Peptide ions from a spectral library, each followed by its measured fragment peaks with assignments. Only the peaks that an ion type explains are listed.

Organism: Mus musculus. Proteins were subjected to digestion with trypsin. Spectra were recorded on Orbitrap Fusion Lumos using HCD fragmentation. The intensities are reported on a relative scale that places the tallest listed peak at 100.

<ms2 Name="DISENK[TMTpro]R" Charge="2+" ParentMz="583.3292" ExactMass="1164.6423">
<peaks>
<p Mz="158.093" rel_int="4" annotation="y1-NH3"/>
<p Mz="175.119" rel_int="29" annotation="y1"/>
<p Mz="201.124" rel_int="48" annotation="a2"/>
<p Mz="229.119" rel_int="14" annotation="b2"/>
<p Mz="298.140" rel_int="5" annotation="b3-H2O"/>
<p Mz="305.215" rel_int="9" annotation="cleaved tag"/>
<p Mz="316.151" rel_int="5" annotation="b3"/>
<p Mz="331.126" rel_int="3" annotation="int(SEN)"/>
<p Mz="425.757" rel_int="3" annotation="y4 2+"/>
<p Mz="427.183" rel_int="3" annotation="b4-H2O"/>
<p Mz="460.761" rel_int="6" annotation="y5-NH3 2+"/>
<p Mz="469.274" rel_int="11" annotation="y5 2+"/>
<p Mz="516.812" rel_int="3" annotation="y6-H2O 2+"/>
<p Mz="525.816" rel_int="100" annotation="y6 2+"/>
<p Mz="574.325" rel_int="12" annotation="prec-H2O 2+"/>
<p Mz="574.817" rel_int="20" annotation="prec-NH3 2+"/>
<p Mz="590.396" rel_int="9" annotation="y2-NH3"/>
<p Mz="704.441" rel_int="11" annotation="y3-NH3"/>
<p Mz="833.484" rel_int="5" annotation="y4-NH3"/>
<p Mz="920.514" rel_int="14" annotation="y5-NH3"/>
<p Mz="937.544" rel_int="12" annotation="y5"/>
</peaks>
</ms2>
Assignment confidence: 95%

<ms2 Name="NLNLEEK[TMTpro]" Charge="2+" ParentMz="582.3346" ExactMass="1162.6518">
<peaks>
<p Mz="200.139" rel_int="98" annotation="a2"/>
<p Mz="211.108" rel_int="18" annotation="b2-NH3"/>
<p Mz="228.134" rel_int="100" annotation="b2"/>
<p Mz="243.134" rel_int="4" annotation="int(LE)"/>
<p Mz="305.215" rel_int="13" annotation="cleaved tag"/>
<p Mz="314.183" rel_int="3" annotation="a3"/>
<p Mz="324.166" rel_int="5" annotation="b3-H2O"/>
<p Mz="325.151" rel_int="12" annotation="b3-NH3"/>
<p Mz="341.218" rel_int="3" annotation="int(LNL)"/>
<p Mz="342.177" rel_int="37" annotation="b3"/>
<p Mz="357.177" rel_int="7" annotation="int(NLE)"/>
<p Mz="451.320" rel_int="71" annotation="y1"/>
<p Mz="455.261" rel_int="8" annotation="b4"/>
<p Mz="562.352" rel_int="15" annotation="y2-H2O"/>
<p Mz="580.363" rel_int="88" annotation="y2"/>
<p Mz="691.395" rel_int="23" annotation="y3-H2O"/>
<p Mz="709.406" rel_int="88" annotation="y3"/>
<p Mz="822.490" rel_int="38" annotation="y4"/>
<p Mz="919.508" rel_int="11" annotation="y5-NH3"/>
<p Mz="936.534" rel_int="22" annotation="y5"/>
</peaks>
</ms2>
Assignment confidence: 98%

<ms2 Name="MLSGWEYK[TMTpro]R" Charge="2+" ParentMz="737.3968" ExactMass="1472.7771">
<peaks>
<p Mz="104.053" rel_int="24" annotation="imm M"/>
<p Mz="136.076" rel_int="15" annotation="imm Y"/>
<p Mz="159.092" rel_int="25" annotation="imm W"/>
<p Mz="175.119" rel_int="68" annotation="y1"/>
<p Mz="217.137" rel_int="100" annotation="a2"/>
<p Mz="245.132" rel_int="31" annotation="b2"/>
<p Mz="305.214" rel_int="50" annotation="cleaved tag"/>
<p Mz="331.140" rel_int="15" annotation="int(SGW)"/>
<p Mz="460.184" rel_int="19" annotation="int(SGWE)"/>
<p Mz="590.395" rel_int="27" annotation="y2-NH3"/>
<p Mz="615.333" rel_int="26" annotation="y7 2+"/>
<p Mz="671.879" rel_int="26" annotation="y8 2+"/>
<p Mz="728.394" rel_int="17" annotation="prec-H2O 2+"/>
<p Mz="753.461" rel_int="23" annotation="y3-NH3"/>
<p Mz="770.486" rel_int="14" annotation="y3"/>
<p Mz="882.506" rel_int="18" annotation="y4-NH3"/>
<p Mz="899.533" rel_int="18" annotation="y4"/>
<p Mz="1085.611" rel_int="14" annotation="y5"/>
<p Mz="1142.629" rel_int="22" annotation="y6"/>
<p Mz="1212.633" rel_int="16" annotation="y7-NH3"/>
<p Mz="1229.660" rel_int="62" annotation="y7"/>
</peaks>
</ms2>
Assignment confidence: 99%